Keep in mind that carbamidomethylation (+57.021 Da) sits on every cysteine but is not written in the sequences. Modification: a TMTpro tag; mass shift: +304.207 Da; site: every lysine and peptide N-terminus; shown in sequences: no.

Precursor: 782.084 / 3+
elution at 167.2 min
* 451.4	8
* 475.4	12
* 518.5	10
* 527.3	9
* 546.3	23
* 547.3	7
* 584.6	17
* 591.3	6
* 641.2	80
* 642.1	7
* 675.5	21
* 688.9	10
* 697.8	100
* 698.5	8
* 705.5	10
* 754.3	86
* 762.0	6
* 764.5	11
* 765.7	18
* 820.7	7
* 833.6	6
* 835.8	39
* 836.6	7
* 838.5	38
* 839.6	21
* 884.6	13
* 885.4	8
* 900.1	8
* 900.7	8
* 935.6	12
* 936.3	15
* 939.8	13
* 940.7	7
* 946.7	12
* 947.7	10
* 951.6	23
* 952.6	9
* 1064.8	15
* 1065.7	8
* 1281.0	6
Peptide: IYEETLNILLYEAQDGR (very strong, 99%)
Bonds covered: 8 of 16
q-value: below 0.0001
Observed mass: 2343.230 Da
Stretches of unproven order: I1-T5, L6-N7, Q14-R17
Interpreted peaks:
ion	m/z
y4	475.4
y5	546.3
y6	675.5
y7	838.5
y8	951.6
y9	1064.8
b5	940.7
b7(2+)	584.6
b8	1281.0
b8(2+)	641.2
b9(2+)	697.8
b10(2+)	754.3
b11(2+)	835.8
b12(2+)	900.1
b13(2+)	935.6
y5+i	547.3
y8+i	952.6
y9+i	1065.7

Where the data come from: Material from Homo sapiens was analysed. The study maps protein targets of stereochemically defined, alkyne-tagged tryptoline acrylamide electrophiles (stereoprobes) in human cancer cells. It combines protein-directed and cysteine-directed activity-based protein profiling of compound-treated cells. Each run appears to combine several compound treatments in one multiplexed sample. Protein cleavage by trypsin. The fragmentation method was CID. Expect fragment mass errors of up to 0.5 m/z.